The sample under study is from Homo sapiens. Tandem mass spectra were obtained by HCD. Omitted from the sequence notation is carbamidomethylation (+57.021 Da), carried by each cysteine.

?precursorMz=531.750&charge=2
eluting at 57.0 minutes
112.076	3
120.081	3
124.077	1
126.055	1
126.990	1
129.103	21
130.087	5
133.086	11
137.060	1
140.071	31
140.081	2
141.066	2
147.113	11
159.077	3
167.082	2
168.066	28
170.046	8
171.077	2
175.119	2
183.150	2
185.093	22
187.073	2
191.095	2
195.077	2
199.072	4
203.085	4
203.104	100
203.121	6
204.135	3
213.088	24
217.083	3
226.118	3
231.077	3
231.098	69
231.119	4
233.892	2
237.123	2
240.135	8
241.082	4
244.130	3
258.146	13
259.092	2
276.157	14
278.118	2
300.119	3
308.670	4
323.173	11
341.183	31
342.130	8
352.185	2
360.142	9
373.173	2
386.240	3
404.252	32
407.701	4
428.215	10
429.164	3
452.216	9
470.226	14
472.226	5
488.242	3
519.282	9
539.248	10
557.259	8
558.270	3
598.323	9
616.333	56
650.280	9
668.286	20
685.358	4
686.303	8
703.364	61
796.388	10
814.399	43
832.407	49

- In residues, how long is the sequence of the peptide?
  Peptide length = 9 residues.

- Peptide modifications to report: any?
  None.

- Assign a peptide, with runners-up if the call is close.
  TEESPDKEK
Chance of being right: 90%

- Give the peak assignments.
  147.113 is y1, 276.157 is y2, 404.252 is y3, 519.282 is y4, 616.333 is y5, 308.670 is y5^2+, 703.364 is y6, 352.185 is y6^2+, 832.407 is y7, 231.098 is b2, 360.142 is b3, 129.103 is y1-H2O, 130.087 is y1-NH3, 258.146 is y2-H2O, 386.240 is y3-H2O, 598.323 is y5-H2O, 685.358 is y6-H2O, 814.399 is y7-H2O, 407.701 is y7-H2O^2+, 472.226 is y8-H2O^2+, 213.088 is b2-H2O, 342.130 is b3-H2O, 429.164 is b4-H2O, 203.104 is a2, 167.082 is int(SP-H2O), 185.093 is int(SP), 199.072 is int(ES-H2O), 217.083 is int(ES), 241.082 is int(EE-H2O), 244.130 is int(DK), 259.092 is int(EE), 300.119 is int(SPD), 341.183 is int(PDK), 373.173 is int(DKE), 428.215 is int(SPDK), 470.226 is int(PDKE)

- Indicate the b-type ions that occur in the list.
  b2 and b3.

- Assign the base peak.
  The peak at m/z 203.104 is the ion a2, which here means the first 2 residues (TE), charge 1+, minus CO.

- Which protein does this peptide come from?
  Rho guanine nucleotide exchange factor 35 (ARHGEF35, A5YM69), residues 471 to 479.